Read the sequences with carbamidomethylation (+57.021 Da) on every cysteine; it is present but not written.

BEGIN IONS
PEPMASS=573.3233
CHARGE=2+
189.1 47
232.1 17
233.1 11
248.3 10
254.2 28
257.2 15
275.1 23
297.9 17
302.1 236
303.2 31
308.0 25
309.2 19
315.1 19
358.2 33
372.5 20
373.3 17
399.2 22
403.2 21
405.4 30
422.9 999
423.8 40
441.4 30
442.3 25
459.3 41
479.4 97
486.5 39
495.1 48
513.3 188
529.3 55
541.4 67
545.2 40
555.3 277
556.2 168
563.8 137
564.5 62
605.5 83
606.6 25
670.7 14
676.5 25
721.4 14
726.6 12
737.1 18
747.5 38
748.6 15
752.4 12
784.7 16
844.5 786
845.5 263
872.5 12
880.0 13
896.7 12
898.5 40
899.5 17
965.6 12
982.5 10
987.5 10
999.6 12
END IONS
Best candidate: MGLPAAPFLTK, probability 0.99
Mass error: +0.5 ppm
Bonds covered: 6 of 10
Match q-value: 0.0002
Precursor neutral mass: 1144.632 Da
Ion assignments: 605.5 = y5+, 676.5 = y6+, 747.5 = y7+, 844.5 = y8+, 422.9 = y8++, 479.4 = y9++, 189.1 = b2+, 302.1 = b3+, 399.2 = b4+, 541.4 = b6+, 898.5 = b9+, 513.3 = a6+, 564.5 = p-H2O++, 606.6 = y5+ 13C, 748.6 = y7+ 13C, 845.5 = y8+ 13C, 899.5 = b9+ 13C

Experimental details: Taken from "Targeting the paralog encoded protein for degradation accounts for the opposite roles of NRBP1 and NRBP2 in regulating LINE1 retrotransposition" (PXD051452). organism=Homo sapiens. Sample details: strain: MCF-7; material: cells; extract: immunoprecipitate, in-gel trypsin digest. Protein cleavage by trypsin. Fragment masses are of low resolution, good to about 0.5 m/z.